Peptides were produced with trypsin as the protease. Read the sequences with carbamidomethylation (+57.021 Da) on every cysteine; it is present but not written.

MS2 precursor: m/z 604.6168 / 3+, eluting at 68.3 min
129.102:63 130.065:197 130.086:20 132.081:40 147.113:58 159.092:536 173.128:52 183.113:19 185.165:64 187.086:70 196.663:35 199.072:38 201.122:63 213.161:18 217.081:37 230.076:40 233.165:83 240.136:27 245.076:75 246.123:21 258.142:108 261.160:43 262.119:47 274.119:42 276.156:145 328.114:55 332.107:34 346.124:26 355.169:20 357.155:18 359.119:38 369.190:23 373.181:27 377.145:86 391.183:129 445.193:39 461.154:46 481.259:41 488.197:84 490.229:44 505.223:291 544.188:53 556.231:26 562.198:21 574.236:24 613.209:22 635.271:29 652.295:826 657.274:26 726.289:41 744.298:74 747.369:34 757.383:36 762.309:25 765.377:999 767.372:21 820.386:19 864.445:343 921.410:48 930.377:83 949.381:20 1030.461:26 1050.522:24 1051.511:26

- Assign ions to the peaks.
  147.113: y1 +K
276.156: y2 +E
391.183: y3 +D
505.223: y4 +N
652.295: y5 +F
765.377: y6 +L
864.445: y7 +V
1050.522: y8 +W
201.122: b2 +LS
445.193: b4 +ED
574.236: b5 +E
762.309: b7 +TS
129.102: y1-H2O
130.086: y1-NH3
258.142: y2-H2O
187.086: y3-H2O++
488.197: y4-NH3
635.271: y5-NH3
747.369: y6-H2O
183.113: b2-H2O
556.231: b5-H2O
657.274: b6-H2O
744.298: b7-H2O
930.377: b8-H2O
173.128: a2
185.165: int(VL-CO)
199.072: int(SE-H2O)
213.161: int(VL)
217.081: int(SE)
230.076: int(ND)
233.165: int(LF-CO)
245.076: int(ED)
246.123: int(SW-CO)
261.160: int(LF)
262.119: int(FN)
274.119: int(SW)
328.114: int(DET-H2O)
332.107: int(SED)
346.124: int(DET)
359.119: int(NDE)
377.145: int(FND)
461.154: int(SEDE)
490.229: int(LFND)
159.092: W immonium

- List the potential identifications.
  {"LSEDETSWVLFNDEK": "99%"}